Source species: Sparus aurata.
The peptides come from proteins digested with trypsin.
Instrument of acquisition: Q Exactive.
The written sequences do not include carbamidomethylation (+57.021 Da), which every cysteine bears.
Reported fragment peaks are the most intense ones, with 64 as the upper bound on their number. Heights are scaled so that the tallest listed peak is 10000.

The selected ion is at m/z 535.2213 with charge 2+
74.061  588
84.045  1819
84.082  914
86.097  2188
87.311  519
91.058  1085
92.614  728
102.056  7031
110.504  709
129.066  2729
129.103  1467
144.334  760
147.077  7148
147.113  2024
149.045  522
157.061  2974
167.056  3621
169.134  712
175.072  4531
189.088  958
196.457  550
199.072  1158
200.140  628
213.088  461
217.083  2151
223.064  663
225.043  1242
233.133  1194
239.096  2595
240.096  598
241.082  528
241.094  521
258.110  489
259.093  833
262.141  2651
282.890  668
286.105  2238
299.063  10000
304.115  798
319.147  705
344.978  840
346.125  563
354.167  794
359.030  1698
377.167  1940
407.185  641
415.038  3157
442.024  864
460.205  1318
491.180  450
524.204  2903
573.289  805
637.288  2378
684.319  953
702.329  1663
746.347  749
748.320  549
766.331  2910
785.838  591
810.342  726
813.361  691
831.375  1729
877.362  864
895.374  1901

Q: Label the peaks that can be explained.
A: imm E-H2O 84.045, imm K-NH3 84.082, imm L/I 86.097, imm E 102.056, y1-H2O+ 129.103, a2+ 147.077, y1+ 147.113, b2-H2O+ 157.061, b2+ 175.072, y2+ 262.141, b3-H2O+ 286.105, b3+ 304.115, y5++ 319.147, int SEE 346.125, y3+ 377.167, y4-CH4SO+ 460.205, int LM[Oxidation]DD 491.180, y4+ 524.204, y5-CH4SO+ 573.289, y5+ 637.288, y6-CH4SO+ 702.329, y6-H2O+ 748.320, y6+ 766.331, y7-CH4SO+ 831.375, y7-H2O+ 877.362, y7+ 895.374

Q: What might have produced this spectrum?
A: SSEELM[Oxidation]DDK (prob. 99%)

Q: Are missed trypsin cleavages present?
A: No missed sites.

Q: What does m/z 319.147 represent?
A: mz=319.147; ion=y5++; description=the last 5 residues (LMDDK), charge 2+